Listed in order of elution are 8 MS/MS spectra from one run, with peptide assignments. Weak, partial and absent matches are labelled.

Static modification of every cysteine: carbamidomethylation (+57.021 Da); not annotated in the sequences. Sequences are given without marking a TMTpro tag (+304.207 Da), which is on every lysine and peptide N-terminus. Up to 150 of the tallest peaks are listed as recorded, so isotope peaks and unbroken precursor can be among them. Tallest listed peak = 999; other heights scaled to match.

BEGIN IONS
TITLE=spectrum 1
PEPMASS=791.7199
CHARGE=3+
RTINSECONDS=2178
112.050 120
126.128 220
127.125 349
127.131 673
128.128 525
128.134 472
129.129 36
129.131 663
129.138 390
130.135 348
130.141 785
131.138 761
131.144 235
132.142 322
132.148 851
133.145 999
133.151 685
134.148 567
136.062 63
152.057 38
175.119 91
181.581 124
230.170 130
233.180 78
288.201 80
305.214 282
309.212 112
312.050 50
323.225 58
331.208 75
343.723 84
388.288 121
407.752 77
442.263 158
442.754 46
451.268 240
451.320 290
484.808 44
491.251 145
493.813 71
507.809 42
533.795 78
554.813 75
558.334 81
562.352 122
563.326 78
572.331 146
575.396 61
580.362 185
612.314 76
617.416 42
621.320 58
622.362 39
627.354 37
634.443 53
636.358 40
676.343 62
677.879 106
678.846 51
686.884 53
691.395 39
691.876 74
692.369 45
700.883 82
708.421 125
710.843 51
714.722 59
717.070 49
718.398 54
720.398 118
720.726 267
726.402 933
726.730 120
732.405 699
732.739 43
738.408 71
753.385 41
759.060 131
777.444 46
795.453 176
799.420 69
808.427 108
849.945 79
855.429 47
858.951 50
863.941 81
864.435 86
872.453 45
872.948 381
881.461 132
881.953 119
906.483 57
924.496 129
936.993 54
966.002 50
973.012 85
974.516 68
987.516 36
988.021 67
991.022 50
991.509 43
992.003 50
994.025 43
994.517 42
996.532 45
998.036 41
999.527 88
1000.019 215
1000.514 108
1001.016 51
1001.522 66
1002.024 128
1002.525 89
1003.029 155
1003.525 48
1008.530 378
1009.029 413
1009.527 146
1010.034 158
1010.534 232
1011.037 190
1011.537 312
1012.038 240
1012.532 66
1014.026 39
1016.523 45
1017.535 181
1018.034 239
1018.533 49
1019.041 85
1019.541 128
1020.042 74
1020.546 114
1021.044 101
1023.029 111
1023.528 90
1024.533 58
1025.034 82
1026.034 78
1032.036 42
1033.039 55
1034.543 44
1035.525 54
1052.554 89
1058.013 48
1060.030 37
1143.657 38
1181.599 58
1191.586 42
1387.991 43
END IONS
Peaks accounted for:
126.128  reporter
127.125  reporter
127.131  reporter
128.128  reporter
128.134  reporter
129.129  reporter
129.131  reporter
129.138  reporter
130.135  reporter
130.141  reporter
131.138  reporter
131.144  reporter
132.142  reporter
132.148  reporter
133.145  reporter
133.151  reporter
134.148  reporter
305.214  whole tag
309.212  b2 2+
343.723  b3-H3PO4 2+
407.752  b4-H3PO4 2+
451.268  b5-H3PO4 2+
451.320  y1
491.251  b5-H2O 2+
507.809  b6-H3PO4 2+
562.352  y2-H2O
572.331  b7-H3PO4 2+
580.362  y2
612.314  b7-H2O 2+
617.416  b2
621.320  b7 2+
636.358  b8-H3PO4 2+
676.343  b8-H2O 2+
691.395  y3-NH3
700.883  b9-H3PO4 2+
708.421  y3
759.060  parent-H3PO4 3+
777.444  y4-H3PO4
906.483  y5-H3PO4
1034.543  y6-H3PO4
1143.657  b7-H3PO4
Assignment: RRS(ph)QSIEQES(ph)QEK (prob. 90%) / RRS(ph)QS(ph)IEQESQEK (prob. 5%)
Protein: Pre-mRNA-splicing factor 38B (PRPF38B, Q5VTL8)
Residues: 525-537

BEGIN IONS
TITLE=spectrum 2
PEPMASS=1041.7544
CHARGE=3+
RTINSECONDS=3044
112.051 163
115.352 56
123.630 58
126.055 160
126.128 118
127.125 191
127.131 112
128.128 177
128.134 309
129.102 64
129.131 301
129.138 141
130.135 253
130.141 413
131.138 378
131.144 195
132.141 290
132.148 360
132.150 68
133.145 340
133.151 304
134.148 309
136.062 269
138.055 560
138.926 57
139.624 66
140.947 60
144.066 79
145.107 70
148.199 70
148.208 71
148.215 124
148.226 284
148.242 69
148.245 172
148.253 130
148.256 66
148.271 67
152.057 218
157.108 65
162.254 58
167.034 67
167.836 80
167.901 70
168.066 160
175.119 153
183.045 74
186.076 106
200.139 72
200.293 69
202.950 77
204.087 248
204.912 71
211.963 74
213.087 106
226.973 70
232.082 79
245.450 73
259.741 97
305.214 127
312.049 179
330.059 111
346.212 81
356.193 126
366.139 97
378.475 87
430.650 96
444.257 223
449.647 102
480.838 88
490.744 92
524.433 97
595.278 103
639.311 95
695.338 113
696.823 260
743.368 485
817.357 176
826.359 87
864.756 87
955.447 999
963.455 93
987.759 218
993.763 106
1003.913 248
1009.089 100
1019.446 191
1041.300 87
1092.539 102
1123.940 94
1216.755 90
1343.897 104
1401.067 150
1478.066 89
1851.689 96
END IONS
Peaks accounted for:
126.128  reporter
127.125  reporter
127.131  reporter
128.128  reporter
128.134  reporter
129.131  reporter
129.138  reporter
130.135  reporter
130.141  reporter
131.138  reporter
131.144  reporter
132.141  reporter
132.148  reporter
132.150  reporter
133.145  reporter
133.151  reporter
134.148  reporter
157.108  y1-H2O
175.119  y1
305.214  whole tag
356.193  y3-NH3
444.257  y4
490.744  b5 2+
639.311  b8 2+
695.338  b3
696.823  b9 2+
743.368  y7-CH4SO
817.357  b12-H3PO4 2+
955.447  y9-CH4SO
963.455  b5-NH3
1003.913  b15-H3PO4 2+
1009.089  parent-H3PO4 3+
1019.446  y9
Assignment: TCEERPAEDGS(ph)DEEDPDSM(ox)EAPTR (prob. 90%)
Protein: WD repeat-containing protein 55 (WDR55, Q9H6Y2)
Residues: 4-27

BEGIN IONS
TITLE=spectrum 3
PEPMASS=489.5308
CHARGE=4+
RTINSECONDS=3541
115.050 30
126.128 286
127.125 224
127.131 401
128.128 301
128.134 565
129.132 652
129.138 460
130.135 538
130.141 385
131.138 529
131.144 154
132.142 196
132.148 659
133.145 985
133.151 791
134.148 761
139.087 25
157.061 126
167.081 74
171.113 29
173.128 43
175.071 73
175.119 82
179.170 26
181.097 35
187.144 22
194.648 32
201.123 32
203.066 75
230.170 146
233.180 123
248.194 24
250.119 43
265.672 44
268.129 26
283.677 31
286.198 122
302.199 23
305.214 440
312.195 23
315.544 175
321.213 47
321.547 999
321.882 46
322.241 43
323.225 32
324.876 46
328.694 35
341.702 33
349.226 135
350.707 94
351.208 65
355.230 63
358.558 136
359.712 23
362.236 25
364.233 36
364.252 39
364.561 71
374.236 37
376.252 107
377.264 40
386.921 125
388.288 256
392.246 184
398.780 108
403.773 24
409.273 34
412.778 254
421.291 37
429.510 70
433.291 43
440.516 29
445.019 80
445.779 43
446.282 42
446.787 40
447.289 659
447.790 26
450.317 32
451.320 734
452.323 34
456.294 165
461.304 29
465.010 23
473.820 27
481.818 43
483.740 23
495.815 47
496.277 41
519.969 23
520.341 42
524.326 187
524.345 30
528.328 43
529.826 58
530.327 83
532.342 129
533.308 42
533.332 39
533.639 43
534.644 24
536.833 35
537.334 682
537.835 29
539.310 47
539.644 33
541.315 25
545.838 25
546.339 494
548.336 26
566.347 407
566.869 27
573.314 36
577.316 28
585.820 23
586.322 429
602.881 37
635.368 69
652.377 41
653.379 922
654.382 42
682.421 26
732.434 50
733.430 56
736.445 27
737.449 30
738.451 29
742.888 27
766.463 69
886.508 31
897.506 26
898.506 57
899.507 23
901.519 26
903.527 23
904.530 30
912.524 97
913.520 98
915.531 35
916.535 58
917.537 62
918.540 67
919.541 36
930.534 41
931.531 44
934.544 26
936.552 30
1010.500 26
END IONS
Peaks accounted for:
126.128  reporter
127.125  reporter
127.131  reporter
128.128  reporter
128.134  reporter
129.132  reporter
129.138  reporter
130.135  reporter
130.141  reporter
131.138  reporter
131.144  reporter
132.142  reporter
132.148  reporter
133.145  reporter
133.151  reporter
134.148  reporter
283.677  y2 2+
305.214  whole tag
364.252  a1
392.246  b1
403.773  b2-H2O 2+
412.778  b2 2+
447.289  b3-H3PO4 2+
447.790  b3-H3PO4 2+ isotope
451.320  y1
452.323  y1 isotope
495.815  b4-H3PO4 2+
496.277  b3 2+
546.339  b5-H3PO4 2+
548.336  y2-H2O
566.347  y2
586.322  b5-H2O 2+
602.881  b6-H3PO4 2+
635.368  y3-H2O
652.377  parent 3+
653.379  y3
654.382  y3 isotope
766.463  y4
Assignment: SKS(ph)PTISDK (prob. 98%)
Protein: Zinc finger protein 609 (ZNF609, O15014)
Residues: 1311-1319

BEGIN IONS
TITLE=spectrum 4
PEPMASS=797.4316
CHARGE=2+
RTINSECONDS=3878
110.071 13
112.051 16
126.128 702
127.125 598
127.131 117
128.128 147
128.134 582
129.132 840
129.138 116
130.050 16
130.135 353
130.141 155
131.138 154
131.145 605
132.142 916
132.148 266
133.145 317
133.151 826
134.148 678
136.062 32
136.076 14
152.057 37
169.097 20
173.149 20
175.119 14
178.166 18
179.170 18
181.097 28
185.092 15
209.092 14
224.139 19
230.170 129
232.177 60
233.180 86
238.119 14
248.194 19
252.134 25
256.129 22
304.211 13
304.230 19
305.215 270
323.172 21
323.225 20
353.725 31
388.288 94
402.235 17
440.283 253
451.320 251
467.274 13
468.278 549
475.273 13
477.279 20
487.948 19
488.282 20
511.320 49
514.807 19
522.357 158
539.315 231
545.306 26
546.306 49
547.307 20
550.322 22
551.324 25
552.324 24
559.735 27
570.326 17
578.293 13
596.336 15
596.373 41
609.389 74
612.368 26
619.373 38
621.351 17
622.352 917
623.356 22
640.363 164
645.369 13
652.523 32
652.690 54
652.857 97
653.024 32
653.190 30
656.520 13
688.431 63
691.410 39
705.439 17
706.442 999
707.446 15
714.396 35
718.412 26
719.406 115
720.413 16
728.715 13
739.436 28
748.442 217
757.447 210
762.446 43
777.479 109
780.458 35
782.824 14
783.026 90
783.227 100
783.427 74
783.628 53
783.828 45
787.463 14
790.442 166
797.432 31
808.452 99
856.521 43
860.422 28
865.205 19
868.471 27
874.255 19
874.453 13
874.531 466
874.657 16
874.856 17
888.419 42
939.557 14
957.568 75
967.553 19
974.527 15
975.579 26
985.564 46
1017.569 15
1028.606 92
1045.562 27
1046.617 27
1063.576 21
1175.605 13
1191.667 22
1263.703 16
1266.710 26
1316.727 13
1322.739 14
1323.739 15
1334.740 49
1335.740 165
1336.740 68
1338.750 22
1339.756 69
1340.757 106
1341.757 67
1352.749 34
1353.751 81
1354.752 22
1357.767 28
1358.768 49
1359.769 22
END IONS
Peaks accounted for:
126.128  reporter
127.125  reporter
127.131  reporter
128.128  reporter
128.134  reporter
129.132  reporter
129.138  reporter
130.135  reporter
130.141  reporter
131.138  reporter
131.145  reporter
132.142  reporter
132.148  reporter
133.145  reporter
133.151  reporter
134.148  reporter
136.076  immonium Y
169.097  int. PA
185.092  int. PS
238.119  int. APS-H2O
256.129  int. APS
305.215  whole tag
353.725  y4 2+
440.283  a1
451.320  y1
468.278  b1
511.320  a2
514.807  y8-H3PO4 2+
522.357  y2
539.315  b2
609.389  y3
622.352  b3-H3PO4
623.356  b3-H3PO4 isotope
688.431  y4-H2O
706.442  y4
707.446  y4 isotope
719.406  b4-H3PO4
720.413  b4-H3PO4 isotope
748.442  parent-H3PO4 2+
777.479  y5
790.442  b5-H3PO4
797.432  parent 2+
856.521  y6-H2O
860.422  a5
874.531  y6
888.419  b5
957.568  y7-H3PO4
974.527  b7-H3PO4
1028.606  y8-H3PO4
1045.562  b8-H3PO4
Assignment: YAT(ph)PAPSAK (prob. 99%)
Protein: Dihydropyrimidinase-related protein 1 (CRMP1, Q14194)
Residues: 512-520

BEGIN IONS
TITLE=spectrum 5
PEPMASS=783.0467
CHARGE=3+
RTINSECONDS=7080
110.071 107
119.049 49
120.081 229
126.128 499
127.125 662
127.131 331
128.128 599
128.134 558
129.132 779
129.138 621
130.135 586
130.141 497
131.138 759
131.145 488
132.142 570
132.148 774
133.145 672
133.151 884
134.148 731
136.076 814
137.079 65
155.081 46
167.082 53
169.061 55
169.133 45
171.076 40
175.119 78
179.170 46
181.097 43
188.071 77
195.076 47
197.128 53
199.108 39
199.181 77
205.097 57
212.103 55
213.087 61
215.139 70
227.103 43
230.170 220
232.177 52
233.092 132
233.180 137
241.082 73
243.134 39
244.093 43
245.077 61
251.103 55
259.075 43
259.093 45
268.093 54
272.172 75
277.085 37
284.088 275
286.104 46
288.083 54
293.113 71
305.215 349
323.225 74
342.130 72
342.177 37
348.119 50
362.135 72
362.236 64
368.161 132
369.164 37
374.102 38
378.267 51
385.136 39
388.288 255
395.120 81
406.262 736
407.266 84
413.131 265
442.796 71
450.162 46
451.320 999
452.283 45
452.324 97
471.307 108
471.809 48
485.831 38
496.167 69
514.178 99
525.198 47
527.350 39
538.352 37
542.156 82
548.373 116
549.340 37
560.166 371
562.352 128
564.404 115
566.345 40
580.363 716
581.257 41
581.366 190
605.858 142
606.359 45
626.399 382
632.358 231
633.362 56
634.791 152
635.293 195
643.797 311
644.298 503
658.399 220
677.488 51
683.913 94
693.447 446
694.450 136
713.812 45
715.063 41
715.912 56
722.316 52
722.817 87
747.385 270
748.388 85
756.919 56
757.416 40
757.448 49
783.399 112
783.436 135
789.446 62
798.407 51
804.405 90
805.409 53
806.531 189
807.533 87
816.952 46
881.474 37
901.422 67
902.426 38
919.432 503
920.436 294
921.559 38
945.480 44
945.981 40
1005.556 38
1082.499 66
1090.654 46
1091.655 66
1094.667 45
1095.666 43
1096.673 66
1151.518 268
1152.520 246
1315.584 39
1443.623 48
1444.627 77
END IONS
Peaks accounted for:
126.128  reporter
127.125  reporter
127.131  reporter
128.128  reporter
128.134  reporter
129.132  reporter
129.138  reporter
130.135  reporter
130.141  reporter
131.138  reporter
131.145  reporter
132.142  reporter
132.148  reporter
133.145  reporter
133.151  reporter
134.148  reporter
136.076  immonium Y
137.079  immonium Y isotope
199.108  int. PE-CO
215.139  int. EI-CO
227.103  int. PE
243.134  int. EI
245.077  int. ED
288.083  int. DGD
293.113  int. YE
305.215  whole tag
342.130  int. PED
378.267  a1
406.262  b1
407.266  b1 isotope
451.320  y1
452.324  y1 isotope
514.178  int. PEDGD
562.352  y2-H2O
580.363  y2
581.366  y2 isotope
632.358  b3
633.362  b3 isotope
693.447  y3
694.450  y3 isotope
747.385  b4
748.388  b4 isotope
804.405  b5
805.409  b5 isotope
806.531  y4
807.533  y4 isotope
901.422  b6-H2O
902.426  b6-H2O isotope
919.432  b6
920.436  b6 isotope
1082.499  b7
1151.518  b8-H3PO4
1152.520  b8-H3PO4 isotope
1443.623  b10-H3PO4
1444.627  b10-H3PO4 isotope
Assignment: TPEDGDYS(ph)YEIIEK (prob. 98%)
Protein: Microtubule-associated protein 1B (MAP1B, P46821)
Residues: 1932-1945

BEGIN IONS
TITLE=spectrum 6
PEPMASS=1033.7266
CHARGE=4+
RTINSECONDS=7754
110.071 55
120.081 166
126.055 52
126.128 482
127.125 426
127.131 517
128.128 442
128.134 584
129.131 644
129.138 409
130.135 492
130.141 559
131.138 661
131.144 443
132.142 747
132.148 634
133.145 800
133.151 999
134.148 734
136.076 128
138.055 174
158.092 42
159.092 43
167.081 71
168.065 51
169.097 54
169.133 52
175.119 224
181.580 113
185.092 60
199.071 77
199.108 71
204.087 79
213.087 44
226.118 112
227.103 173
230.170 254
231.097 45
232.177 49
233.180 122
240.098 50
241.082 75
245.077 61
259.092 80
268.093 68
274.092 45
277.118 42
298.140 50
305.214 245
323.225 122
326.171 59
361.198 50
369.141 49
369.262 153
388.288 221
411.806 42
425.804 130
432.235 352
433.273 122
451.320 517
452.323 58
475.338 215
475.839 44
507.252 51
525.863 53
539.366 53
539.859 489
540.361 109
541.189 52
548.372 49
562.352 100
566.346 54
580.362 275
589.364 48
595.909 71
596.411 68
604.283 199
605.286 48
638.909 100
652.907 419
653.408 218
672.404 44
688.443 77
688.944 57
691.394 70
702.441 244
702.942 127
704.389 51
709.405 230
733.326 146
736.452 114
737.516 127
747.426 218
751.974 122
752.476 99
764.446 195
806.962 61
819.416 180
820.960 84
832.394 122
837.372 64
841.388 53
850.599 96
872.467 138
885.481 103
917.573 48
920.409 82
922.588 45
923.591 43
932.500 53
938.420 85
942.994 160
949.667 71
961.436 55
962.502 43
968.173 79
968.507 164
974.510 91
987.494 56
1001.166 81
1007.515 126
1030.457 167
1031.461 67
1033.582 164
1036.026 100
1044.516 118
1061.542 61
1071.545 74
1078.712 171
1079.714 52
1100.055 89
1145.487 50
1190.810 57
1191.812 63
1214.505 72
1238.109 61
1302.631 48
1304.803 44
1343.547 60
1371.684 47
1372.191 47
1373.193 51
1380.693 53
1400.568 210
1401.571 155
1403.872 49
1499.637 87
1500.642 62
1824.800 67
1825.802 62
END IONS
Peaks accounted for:
120.081  immonium F
126.128  reporter
127.125  reporter
127.131  reporter
128.128  reporter
128.134  reporter
129.131  reporter
129.138  reporter
130.135  reporter
130.141  reporter
131.138  reporter
131.144  reporter
132.142  reporter
132.148  reporter
133.145  reporter
133.151  reporter
134.148  reporter
136.076  immonium Y
305.214  whole tag
433.273  b1
451.320  y1
452.323  y1 isotope
562.352  y2-H2O
580.362  y2
589.364  b3
691.394  y3-H2O
704.389  b4
709.405  y3
747.426  b8 2+
819.416  b5
820.960  b9 2+
872.467  y4
885.481  b10 2+
932.500  b6
942.994  b11 2+
987.494  y5
1007.515  b12 2+
1036.026  b13 2+
1044.516  y6
1061.542  b7
1071.545  b14 2+
1100.055  b15 2+
1238.109  b17 2+
1302.631  b18 2+
Assignment: QGVDDIEKFEDEGAGFEES(ph)SETGDYEEK (prob. 35%) / QGVDDIEKFEDEGAGFEESS(ph)ETGDYEEK (prob. 30%) / QGVDDIEKFEDEGAGFEESSET(ph)GDYEEK (prob. 30%)
Protein: Microtubule-associated protein 1B (MAP1B, P46821)
Residues: 918-945

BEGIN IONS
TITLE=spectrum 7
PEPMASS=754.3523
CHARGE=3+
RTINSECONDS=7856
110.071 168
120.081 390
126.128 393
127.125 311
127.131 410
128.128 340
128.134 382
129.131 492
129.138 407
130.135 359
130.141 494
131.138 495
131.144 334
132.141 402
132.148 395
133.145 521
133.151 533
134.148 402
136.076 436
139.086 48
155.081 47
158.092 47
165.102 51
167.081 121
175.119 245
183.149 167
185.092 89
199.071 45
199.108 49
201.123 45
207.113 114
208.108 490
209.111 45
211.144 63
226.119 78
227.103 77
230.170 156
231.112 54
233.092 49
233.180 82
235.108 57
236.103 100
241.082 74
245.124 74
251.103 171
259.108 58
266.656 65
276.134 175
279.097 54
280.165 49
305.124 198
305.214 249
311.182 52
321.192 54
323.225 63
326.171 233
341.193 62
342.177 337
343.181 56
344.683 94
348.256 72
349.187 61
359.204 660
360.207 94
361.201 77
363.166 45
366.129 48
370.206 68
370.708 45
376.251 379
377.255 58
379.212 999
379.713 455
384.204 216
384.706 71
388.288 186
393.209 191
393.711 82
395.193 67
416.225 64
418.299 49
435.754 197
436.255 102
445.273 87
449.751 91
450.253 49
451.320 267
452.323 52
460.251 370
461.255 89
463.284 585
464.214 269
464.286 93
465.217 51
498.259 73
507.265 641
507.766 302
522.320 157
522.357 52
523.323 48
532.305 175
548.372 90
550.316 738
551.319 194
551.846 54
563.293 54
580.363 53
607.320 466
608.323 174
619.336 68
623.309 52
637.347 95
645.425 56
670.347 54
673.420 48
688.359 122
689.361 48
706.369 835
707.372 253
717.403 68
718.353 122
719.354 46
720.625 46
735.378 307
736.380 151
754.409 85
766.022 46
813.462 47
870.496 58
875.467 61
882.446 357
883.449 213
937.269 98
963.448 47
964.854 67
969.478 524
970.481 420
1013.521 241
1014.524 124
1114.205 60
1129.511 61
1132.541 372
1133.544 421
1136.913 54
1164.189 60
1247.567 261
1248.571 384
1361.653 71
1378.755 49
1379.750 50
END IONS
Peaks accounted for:
120.081  immonium F
126.128  reporter
127.125  reporter
127.131  reporter
128.128  reporter
128.134  reporter
129.131  reporter
129.138  reporter
130.135  reporter
130.141  reporter
131.138  reporter
131.144  reporter
132.141  reporter
132.148  reporter
133.145  reporter
133.151  reporter
134.148  reporter
136.076  immonium Y
158.092  y1-NH3
167.081  int. PS-H2O
175.119  y1
183.149  int. PL-CO
185.092  int. PS
199.108  int. TP
207.113  int. SF-CO
211.144  int. PL
233.092  int. YS-H2O
235.108  int. SF
245.124  y2-NH3
251.103  int. YS
276.134  int. FQ
279.097  int. DY
305.214  whole tag
326.171  int. PLD
341.193  y3-H2O
342.177  y3-NH3
343.181  y3-NH3 isotope
348.256  a1
359.204  y3
360.207  y3 isotope
363.166  int. SFQ
366.129  int. DYS
376.251  b1
377.255  b1 isotope
445.273  b2-H2O
460.251  y4
461.255  y4 isotope
463.284  b2
464.286  b2 isotope
522.320  a3
523.323  a3 isotope
532.305  b3-H2O
550.316  b3
551.319  b3 isotope
607.320  y5
608.323  y5 isotope
619.336  b4-H2O
637.347  b4
706.369  b5-H3PO4
707.372  b5-H3PO4 isotope
718.353  y6-NH3
719.354  y6-NH3 isotope
735.378  y6
736.380  y6 isotope
882.446  y7
883.449  y7 isotope
969.478  y8
970.481  y8 isotope
1129.511  b8
1132.541  y9
1133.544  y9 isotope
1247.567  y10
1248.571  y10 isotope
Assignment: ASSSS(ph)PLDYSFQFTPSR (prob. 98%)
Protein: Serine/threonine-protein kinase PAK 5 (PAK5, Q9P286)
Residues: 222-238

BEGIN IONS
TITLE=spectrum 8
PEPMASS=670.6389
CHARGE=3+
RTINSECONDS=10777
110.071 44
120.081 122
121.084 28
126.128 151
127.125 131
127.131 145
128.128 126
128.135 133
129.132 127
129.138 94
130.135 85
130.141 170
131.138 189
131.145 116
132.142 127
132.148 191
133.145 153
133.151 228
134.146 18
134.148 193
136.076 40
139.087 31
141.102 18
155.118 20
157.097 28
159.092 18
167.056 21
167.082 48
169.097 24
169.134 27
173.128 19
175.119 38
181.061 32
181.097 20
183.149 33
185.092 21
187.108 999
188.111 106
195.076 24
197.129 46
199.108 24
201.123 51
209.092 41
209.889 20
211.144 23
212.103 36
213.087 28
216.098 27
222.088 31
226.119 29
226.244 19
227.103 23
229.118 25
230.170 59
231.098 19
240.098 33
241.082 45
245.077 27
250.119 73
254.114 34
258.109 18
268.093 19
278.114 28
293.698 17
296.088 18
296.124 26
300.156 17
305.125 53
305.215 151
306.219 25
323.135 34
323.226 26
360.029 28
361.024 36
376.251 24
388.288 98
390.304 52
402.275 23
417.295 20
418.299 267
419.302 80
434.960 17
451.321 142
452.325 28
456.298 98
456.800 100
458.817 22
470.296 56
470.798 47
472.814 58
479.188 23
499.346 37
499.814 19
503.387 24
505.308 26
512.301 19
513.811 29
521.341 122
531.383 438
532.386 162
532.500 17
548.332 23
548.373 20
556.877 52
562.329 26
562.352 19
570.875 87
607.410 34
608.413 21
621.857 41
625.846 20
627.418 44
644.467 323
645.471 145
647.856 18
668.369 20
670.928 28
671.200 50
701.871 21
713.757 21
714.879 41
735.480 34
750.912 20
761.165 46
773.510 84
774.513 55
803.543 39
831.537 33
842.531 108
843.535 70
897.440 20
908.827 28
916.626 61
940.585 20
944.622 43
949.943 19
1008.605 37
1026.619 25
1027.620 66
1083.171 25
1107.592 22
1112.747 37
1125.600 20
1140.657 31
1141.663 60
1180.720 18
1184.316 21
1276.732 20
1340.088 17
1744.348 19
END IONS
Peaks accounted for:
126.128  reporter
127.125  reporter
127.131  reporter
128.128  reporter
128.135  reporter
129.132  reporter
129.138  reporter
130.135  reporter
130.141  reporter
131.138  reporter
131.145  reporter
132.142  reporter
132.148  reporter
133.145  reporter
133.151  reporter
134.146  reporter
134.148  reporter
169.097  y2-H2O
187.108  y2
188.111  y2 isotope
305.215  whole tag
306.219  whole tag isotope
390.304  a1
418.299  b1
419.302  b1 isotope
503.387  a2
531.383  b2
532.386  b2 isotope
644.467  b3
645.471  b3 isotope
773.510  b4
774.513  b4 isotope
842.531  b5-H3PO4
843.535  b5-H3PO4 isotope
1026.619  b7-H3PO4
1140.657  b8-H3PO4
Assignment: LIIES(ph)PSNTSS(ph)TEPA (prob. 35%) / LIIES(ph)PSNTS(ph)STEPA (prob. 30%) / LIIES(ph)PSNTSST(ph)EPA (prob. 20%) / LIIES(ph)PSNT(ph)SSTEPA (prob. 15%)
Protein: Coilin (COIL, P38432)
Residues: 562-576

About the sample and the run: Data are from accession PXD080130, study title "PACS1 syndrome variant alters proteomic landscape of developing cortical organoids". This one is from Homo sapiens. Proteins were subjected to digestion with trypsin. MS2 spectra: HCD, acquired on Orbitrap Fusion Lumos.